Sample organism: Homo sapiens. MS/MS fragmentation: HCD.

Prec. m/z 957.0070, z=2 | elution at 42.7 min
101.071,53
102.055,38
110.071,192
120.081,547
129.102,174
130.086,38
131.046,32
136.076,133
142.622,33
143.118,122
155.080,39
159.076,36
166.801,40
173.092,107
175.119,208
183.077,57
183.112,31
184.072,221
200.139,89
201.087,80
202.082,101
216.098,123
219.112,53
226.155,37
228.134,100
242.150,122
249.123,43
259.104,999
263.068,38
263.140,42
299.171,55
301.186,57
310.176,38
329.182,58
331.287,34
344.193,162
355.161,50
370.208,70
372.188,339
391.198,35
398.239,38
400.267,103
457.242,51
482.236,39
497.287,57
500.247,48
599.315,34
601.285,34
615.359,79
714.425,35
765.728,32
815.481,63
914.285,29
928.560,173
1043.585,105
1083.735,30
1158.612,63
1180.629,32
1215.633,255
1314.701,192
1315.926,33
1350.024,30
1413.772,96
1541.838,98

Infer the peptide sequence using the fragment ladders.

Precursor neutral mass is 1911.999 Da (m/z 957.0070, charge state 2+).

From the C-terminus, the y series, with water plus one proton (19.018) as its origin:
y1 175.119: +156.101 = R
y3 400.267: +225.148 = a gap that fits K + P (order open)
y5 615.359: +215.092 = a gap that fits N + T, or Q + S (order open)
y6 714.425: +99.066 = V
y7 815.481: +101.056 = T
y8 928.560: +113.079 = L/I
y9 1043.585: +115.025 = D
y10 1158.612: +115.027 = D
y11 1215.633: +57.021 = G
y12 1314.701: +99.068 = V
y13 1413.772: +99.071 = V
y14 1541.838: +128.066 = Q
Remaining mass between the last y ion and MH+: 371.17 = a gap that this step does not resolve

From the N-terminus, the b series, with one proton (1.007) as its origin:
b1 131.046: +130.039 = S with the terminal +43.01
b2 202.082: +71.036 = A
b3 259.104: +57.022 = G
b4 372.188: +113.084 = L/I
b5 500.247: +128.059 = Q
b6 599.315: +99.068 = V

From these steps alone: [+43.0058]-SAGLQVVGDDLTV[215.092][225.148]R. Leu and Ile weigh the same, so both are written L.

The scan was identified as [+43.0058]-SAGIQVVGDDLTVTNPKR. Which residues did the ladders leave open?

- TN: calculated 215.091, observed 215.092
- PK: calculated 225.148, observed 225.148
The peptide's calculated mass is 1912.001 Da.

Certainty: confident
Peak labels:
ion	m/z
imm. Q	101.071
b1	131.046
y1	175.119
b2-H2O	184.072
int(QV-CO)	200.139
b2	202.082
int(TN)	216.098
int(PK)	226.155
int(QV)	228.134
int(IQ)	242.150
b3	259.104
int(GIQ)	299.171
a4	344.193
int(AGIQ)	370.208
b4	372.188
int(GIQV)	398.239
y3	400.267
b5-H2O	482.236
y4-NH3	497.287
b5	500.247
b6	599.315
y5	615.359
y6	714.425
y7	815.481
y8	928.560
y9	1043.585
y10	1158.612
y11	1215.633
y12	1314.701
y13	1413.772
y14	1541.838